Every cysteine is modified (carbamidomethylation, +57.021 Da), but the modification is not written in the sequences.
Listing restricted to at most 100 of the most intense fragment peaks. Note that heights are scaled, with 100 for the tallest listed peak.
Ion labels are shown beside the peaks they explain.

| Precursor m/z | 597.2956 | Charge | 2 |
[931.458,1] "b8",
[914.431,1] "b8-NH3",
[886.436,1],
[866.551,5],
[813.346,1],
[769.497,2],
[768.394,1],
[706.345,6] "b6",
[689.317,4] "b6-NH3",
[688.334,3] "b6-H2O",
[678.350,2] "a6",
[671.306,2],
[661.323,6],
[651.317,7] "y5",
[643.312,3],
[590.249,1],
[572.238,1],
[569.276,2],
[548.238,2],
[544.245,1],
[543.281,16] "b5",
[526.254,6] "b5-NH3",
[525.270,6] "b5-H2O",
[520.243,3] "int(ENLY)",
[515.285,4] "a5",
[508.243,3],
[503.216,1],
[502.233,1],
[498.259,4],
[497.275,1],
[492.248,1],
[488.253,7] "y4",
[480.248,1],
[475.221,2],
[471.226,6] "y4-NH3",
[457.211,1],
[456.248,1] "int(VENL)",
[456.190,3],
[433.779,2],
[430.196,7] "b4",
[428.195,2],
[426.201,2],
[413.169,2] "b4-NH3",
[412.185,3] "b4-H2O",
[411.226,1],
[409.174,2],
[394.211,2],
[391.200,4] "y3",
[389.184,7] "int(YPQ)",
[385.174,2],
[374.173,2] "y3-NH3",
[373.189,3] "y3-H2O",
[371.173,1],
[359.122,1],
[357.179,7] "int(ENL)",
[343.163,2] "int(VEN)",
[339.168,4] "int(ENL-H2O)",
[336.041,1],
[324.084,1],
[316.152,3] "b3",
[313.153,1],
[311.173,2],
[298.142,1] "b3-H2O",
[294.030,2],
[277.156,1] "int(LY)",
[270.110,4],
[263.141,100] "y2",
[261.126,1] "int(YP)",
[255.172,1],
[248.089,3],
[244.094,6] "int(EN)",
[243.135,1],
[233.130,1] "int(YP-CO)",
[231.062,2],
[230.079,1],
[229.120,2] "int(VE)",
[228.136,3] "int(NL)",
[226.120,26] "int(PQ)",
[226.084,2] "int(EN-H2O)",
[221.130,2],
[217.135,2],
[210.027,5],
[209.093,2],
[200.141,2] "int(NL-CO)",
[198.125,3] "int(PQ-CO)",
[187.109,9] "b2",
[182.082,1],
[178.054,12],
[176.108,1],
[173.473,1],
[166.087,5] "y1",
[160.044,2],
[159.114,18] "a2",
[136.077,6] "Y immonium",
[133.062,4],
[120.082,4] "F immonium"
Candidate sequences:
1. SVENLYPQPF 99%
Modified residues: none
Calculated mass: 1192.5764 Da
Precursor mass error: +0.2 ppm
Bonds covered: 8 of 9
Species: Kuenenia stuttgartiensis
Neutral mass: 1192.577 Da
Stretches of unproven order: S1-V2

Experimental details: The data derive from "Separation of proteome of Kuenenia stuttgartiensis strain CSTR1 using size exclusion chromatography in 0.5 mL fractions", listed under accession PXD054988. The material is from Candidatus Kuenenia stuttgartensis. French press lysis, SEC (Superdex 200, 100 mM ammonium bicarbonate), GAPDH internal standard, DTT/IAA, trypsin digestion, C18 desalting, nano-LC-MS/MS on Orbitrap Fusion, 60 min gradient. Sample details: run type: fraction series; strain: CSTR1; material: cell extract; extract: size exclusion fraction F3 (0.5 mL); fraction: F3. Digest: trypsin. The spectra come from Orbitrap Fusion, and fragmentation was by HCD.